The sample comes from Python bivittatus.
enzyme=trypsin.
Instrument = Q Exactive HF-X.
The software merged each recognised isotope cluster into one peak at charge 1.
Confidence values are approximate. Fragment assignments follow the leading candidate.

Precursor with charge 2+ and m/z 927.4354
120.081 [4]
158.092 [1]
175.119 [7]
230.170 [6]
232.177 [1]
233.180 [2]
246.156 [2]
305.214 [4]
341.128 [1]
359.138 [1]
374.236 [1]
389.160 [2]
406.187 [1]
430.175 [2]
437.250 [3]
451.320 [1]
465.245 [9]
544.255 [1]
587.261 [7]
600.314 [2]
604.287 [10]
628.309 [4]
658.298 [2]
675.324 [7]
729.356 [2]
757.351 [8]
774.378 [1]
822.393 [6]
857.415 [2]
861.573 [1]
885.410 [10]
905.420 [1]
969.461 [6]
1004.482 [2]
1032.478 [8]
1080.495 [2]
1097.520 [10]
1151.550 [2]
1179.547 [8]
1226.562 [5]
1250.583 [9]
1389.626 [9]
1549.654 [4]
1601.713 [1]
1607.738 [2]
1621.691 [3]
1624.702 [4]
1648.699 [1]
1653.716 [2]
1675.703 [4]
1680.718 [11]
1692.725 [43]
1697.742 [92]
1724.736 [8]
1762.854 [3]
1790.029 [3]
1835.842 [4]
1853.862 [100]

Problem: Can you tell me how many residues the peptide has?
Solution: Residue count: 12.

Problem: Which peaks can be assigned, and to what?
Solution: 175.119 is y1, 246.156 is y2, 406.187 is y3, 604.287 is y5, 675.324 is y6, 822.393 is y7, 969.461 is y8, 1097.520 is y9, 1226.562 is y10, 1389.626 is y11, 465.245 is b1, 628.309 is b2, 757.351 is b3, 885.410 is b4, 1032.478 is b5, 1179.547 is b6, 1250.583 is b7, 158.092 is y1-NH3, 389.160 is y3-NH3, 587.261 is y5-NH3, 658.298 is y6-NH3, 1080.495 is y9-NH3, 437.250 is a1, 600.314 is a2, 729.356 is a3, 857.415 is a4, 1004.482 is a5, 1151.550 is a6, 1853.862 is precursor, 341.128 is internal PTC[Carbamidomethyl]-H2O, 359.138 is internal PTC[Carbamidomethyl], 430.175 is internal APTC[Carbamidomethyl], 120.081 is F immonium, 305.214 is tag ion

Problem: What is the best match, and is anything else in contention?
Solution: [TMTpro]-C[Carbamidomethyl]YEQFFAPTC[Carbamidomethyl]AR
Assignment confidence: 0.99

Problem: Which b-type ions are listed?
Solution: b1, b2, b3, b4, b5, b6 and b7.

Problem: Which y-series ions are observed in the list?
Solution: y1, y2, y3, y5, y6, y7, y8, y9, y10 and y11.

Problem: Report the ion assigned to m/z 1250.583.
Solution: m/z 1250.583 is labelled b7, which refers to the first 7 residues (CYEQFFA), charge 1+.

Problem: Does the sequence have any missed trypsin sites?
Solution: Zero missed sites.